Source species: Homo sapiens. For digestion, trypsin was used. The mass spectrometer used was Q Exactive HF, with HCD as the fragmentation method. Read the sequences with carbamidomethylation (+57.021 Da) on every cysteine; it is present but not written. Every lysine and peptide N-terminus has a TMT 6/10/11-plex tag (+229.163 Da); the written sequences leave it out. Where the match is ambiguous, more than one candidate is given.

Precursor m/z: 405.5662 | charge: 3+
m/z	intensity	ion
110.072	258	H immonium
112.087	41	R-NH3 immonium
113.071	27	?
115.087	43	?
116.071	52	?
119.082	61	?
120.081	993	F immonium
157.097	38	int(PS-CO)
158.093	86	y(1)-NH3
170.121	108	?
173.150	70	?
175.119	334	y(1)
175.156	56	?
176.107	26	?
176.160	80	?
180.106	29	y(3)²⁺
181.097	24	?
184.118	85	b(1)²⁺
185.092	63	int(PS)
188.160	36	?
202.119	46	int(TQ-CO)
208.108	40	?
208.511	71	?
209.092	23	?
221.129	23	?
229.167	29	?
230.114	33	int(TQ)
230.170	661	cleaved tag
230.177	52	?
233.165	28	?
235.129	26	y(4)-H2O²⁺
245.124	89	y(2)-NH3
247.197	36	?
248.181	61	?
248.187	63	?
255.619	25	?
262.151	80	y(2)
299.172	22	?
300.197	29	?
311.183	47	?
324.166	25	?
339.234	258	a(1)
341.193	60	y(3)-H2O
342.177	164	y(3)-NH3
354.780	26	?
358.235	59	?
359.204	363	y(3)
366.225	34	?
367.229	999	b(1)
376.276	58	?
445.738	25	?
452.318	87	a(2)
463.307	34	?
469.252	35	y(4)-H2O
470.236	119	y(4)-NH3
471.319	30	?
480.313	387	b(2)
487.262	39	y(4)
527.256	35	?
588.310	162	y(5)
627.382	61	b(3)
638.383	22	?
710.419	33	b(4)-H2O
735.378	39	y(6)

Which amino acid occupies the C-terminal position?
Arginine, R.

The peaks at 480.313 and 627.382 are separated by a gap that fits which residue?
A difference of 147.069 is observed; it matches phenylalanine (F), residue mass 147.068.

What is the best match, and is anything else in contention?
HLFTQPSR 0.99

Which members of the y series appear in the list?
y1, y2, y3, y4, y5 and y6.